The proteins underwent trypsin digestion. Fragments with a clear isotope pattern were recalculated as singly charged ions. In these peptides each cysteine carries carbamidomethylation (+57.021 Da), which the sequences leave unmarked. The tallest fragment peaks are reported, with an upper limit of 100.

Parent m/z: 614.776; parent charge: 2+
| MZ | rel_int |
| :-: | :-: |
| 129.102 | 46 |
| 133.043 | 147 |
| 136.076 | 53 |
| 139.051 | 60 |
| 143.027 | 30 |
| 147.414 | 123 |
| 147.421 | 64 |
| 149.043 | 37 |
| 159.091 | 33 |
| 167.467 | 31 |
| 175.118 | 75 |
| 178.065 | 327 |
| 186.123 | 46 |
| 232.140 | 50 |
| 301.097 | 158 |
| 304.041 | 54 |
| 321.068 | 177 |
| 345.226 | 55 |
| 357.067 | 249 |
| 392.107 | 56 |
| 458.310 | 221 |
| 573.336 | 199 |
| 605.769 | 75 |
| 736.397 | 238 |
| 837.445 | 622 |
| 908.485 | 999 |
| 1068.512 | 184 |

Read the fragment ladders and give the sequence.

Since the precursor at m/z 614.776 has charge 2+, its neutral mass is 1227.537 Da.

The y ladder begins at 19.018 (water plus a proton) and is read from the C-terminus:
y1 175.118: +156.100 = R
y2 232.140: +57.022 = G
y3 345.226: +113.086 = L/I
y4 458.310: +113.084 = L/I
y5 573.336: +115.026 = D
y6 736.397: +163.061 = Y
y7 837.445: +101.048 = T
y8 908.485: +71.040 = A
y9 1068.512: +160.027 = C(+57.02)
The last y ion falls 160.03 short of MH+, which corresponds to C(+57.02)

The b-ion series, read from the N-terminus, with a start of 1.007 (one proton):
b2 321.068: +320.061 = possibly C(+57.02) + C(+57.02)
b3 392.107: +71.039 = A

The matched peptide reads CCATYDLLGR and has a calculated mass of 1227.538 Da. These steps cannot tell L from I.

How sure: near certain, 99%
Annotation: 175.118 -> y1, 232.140 -> y2, 345.226 -> y3, 458.310 -> y4, 573.336 -> y5, 736.397 -> y6, 837.445 -> y7, 908.485 -> y8, 1068.512 -> y9, 321.068 -> b2, 392.107 -> b3, 133.043 -> a1, 605.769 -> precursor-H2O++, 136.076 -> imm(Y)